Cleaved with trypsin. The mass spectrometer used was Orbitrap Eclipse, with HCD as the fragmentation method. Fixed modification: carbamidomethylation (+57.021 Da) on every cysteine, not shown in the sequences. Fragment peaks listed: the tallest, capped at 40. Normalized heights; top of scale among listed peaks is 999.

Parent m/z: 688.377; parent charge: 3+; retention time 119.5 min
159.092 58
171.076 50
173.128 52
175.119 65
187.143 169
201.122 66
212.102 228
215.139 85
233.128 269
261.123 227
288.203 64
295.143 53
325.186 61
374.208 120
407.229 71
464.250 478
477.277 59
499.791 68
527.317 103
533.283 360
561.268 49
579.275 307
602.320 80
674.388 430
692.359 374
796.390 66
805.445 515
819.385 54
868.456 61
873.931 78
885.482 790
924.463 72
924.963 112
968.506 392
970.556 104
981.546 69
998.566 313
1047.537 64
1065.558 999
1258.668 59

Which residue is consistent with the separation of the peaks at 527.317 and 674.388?
Gap: 147.071 | Match: phenylalanine (F) | Residue mass: 147.068

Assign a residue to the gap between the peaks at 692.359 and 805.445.
The difference is 113.086, which corresponds to leucine or isoleucine (L/I), residue mass 113.084.

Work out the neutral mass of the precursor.
That works out to 2062.109 Da: (m/z − 1.00728) × 3.

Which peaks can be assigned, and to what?
y(3) +PYK at 407.229; y(4) +G at 464.250; y(5) +D at 579.275; y(6) +I at 692.359; y(7) +L at 805.445; y(8) +Y at 968.506; y(9) +P at 1065.558; y(9)(2+) at 533.283; b(5) at 527.317; b(6) +F at 674.388; b(8) +PN at 885.482; b(9) +L at 998.566; b(9)(2+) at 499.791; b(11) +PY at 1258.668; y(5)-H2O at 561.268; y(9)-H2O at 1047.537; b(8)-NH3 at 868.456; b(9)-NH3 at 981.546; internal-PN at 212.102; internal-PY-CO at 233.128; internal-PY at 261.123; internal-PNL at 325.186; internal-LPY at 374.208; internal-PYLID at 602.320

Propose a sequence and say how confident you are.
KLGLDFPNLPYLIDGPYK
Confidence: confident
Other possibilities: none close